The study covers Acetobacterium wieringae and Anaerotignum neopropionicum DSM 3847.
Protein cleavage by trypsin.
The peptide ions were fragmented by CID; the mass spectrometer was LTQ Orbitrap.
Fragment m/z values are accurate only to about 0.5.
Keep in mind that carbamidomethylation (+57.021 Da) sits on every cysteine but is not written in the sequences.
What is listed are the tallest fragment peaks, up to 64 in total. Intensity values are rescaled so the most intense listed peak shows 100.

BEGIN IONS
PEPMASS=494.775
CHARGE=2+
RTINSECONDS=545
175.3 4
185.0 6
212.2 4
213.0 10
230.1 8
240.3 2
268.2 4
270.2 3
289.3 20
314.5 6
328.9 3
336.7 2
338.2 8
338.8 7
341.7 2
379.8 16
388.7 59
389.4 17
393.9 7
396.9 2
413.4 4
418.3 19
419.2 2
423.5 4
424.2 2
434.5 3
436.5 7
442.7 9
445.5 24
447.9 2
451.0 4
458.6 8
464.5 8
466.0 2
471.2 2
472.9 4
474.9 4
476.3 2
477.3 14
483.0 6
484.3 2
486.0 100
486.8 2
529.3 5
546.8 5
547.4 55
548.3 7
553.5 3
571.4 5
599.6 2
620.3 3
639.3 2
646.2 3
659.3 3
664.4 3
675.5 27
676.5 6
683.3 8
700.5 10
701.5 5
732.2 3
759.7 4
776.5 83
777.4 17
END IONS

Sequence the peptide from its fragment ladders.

Precursor: m/z 494.775; charge: 2+; neutral mass: 987.535 Da.

The y-ion series, read from the C-terminus, with a start of 19.018 (water plus a proton):
y1 175.3: +156.3 = R
y? 289.3: +114.0 = maybe N, or G + G
y? 418.3: +129.0 = E
y? 547.4: +129.1 = E
y? 675.5: +128.1 = K/Q
y? 776.5: +101.0 = T
From the final y ion to the full peptide (MH+): 212.0 = a mass that would fit D + P, or L/I + V

We read the b series from the N-terminus, starting from a proton (1.007):
b? 314.5: +313.5 = a gap (residues unknown)
b? 571.4: +256.9 = a mass that would fit A + W, or C(+57.02) + P, or E + K/Q, or R + T
b? 700.5: +129.1 = E
From the last b ion to the whole peptide (MH+ - H2O): 270.0 = a mass that would fit N + R

From these steps alone: {212.0}T(K/Q)EE{114.0}R.

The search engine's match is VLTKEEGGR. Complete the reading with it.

212.0: VL, 212.152 by calculation
114.0: GG, 114.043 by calculation
Peptide mass: 987.535 Da (calculated).

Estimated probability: 99%
Peak assignments: precursor-H2O^2+ 486.0 | y7 776.5 | y7^2+ 388.7 | y5 547.4 | y6 675.5 | y8^2+ 445.5 | y3 289.3 | y4 418.3 | y7 isotope 777.4 | b6 700.5 | y5 isotope 548.3 | y6 isotope 676.5 | b3 314.5 | b5 571.4 | b6 isotope 701.5 | y5-H2O 529.3 | y1 175.3 | b5-H2O 553.5 | y4 isotope 419.2